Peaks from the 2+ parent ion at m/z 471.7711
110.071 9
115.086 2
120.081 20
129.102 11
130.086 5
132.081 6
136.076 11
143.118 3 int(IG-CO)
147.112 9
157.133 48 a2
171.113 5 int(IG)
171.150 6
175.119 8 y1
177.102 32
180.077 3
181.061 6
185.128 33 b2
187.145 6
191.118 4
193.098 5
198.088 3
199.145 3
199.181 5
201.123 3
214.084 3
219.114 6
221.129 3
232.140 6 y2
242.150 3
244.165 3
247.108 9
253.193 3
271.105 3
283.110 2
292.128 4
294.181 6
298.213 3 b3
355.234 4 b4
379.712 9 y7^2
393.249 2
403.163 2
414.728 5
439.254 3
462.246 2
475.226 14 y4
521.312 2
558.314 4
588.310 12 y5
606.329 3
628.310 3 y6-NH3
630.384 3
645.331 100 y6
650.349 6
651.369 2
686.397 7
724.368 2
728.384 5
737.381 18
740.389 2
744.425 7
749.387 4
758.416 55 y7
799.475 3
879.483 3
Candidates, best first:
1) ALIGLNEGR (0.99)
Formula: C40H71N13O13 | Monoisotopic mass: 941.5294 Da | Mass error: -1.9 ppm | Share of listed intensity explained: 52% | Bonds covered: 6 of 8 | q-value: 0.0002 | Neutral mass: 941.528 Da

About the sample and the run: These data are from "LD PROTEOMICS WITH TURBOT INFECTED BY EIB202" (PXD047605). The sample is from Scophthalmus maximus. The sample: material: liver lipid droplets; time: 48 hours post-injection; treatment: PBS injection (control). Digestion of the proteins employed trypsin. Fragmentation was carried out by HCD, with Q Exactive HF as the instrument.